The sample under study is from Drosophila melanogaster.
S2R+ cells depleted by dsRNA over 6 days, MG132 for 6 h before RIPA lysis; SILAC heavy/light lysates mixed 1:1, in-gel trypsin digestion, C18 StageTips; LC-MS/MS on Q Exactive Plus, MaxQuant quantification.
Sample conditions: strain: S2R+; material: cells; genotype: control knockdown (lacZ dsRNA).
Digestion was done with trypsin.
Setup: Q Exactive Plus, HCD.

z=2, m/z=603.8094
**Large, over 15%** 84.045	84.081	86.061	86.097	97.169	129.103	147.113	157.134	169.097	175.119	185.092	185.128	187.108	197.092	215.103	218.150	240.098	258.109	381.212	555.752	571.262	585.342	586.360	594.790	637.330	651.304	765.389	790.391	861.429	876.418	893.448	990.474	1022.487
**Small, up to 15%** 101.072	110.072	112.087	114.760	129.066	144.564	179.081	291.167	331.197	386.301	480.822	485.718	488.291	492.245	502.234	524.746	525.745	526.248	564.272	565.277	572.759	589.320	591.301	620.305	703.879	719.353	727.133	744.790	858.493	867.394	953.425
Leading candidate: ALEQQQQYAK (0.99)
Modified residues: none
Formula: C52H83N15O18
Theoretical neutral mass: 1205.6041 Da
Mass error: +0.2 ppm
Matched intensity: 41%
Backbone bonds with an ion: 7 of 9
Protein: Smrter, isoform G (Smr, M9PGZ8)
Position in protein: 176-185
Taxon: Drosophila melanogaster
Residues the ladder does not order: A1-L2
Ion assignments:
- 84.045: imm. E-H2O
- 84.081: imm. K-NH3
- 86.097: imm. L/I
- 101.072: imm. Q
- 129.103: y(1)-H2O
- 147.113: y(1)
- 157.134: a(2)
- 185.128: b(2)
- 218.150: y(2)
- 381.212: y(3)
- 492.245: y(4)-NH3
- 620.305: y(5)-NH3
- 637.330: y(5)
- 765.389: y(6)
- 876.418: y(7)-NH3
- 893.448: y(7)
- 1022.487: y(8)
Probable second peptide in the scan: YGHNVPSPSSQSSSSQR, charge 3, m/z 602.28; its peaks: y(1) 175.119, y(5) 564.272, b(5) 571.262, y(6) 651.304, y(9) 953.425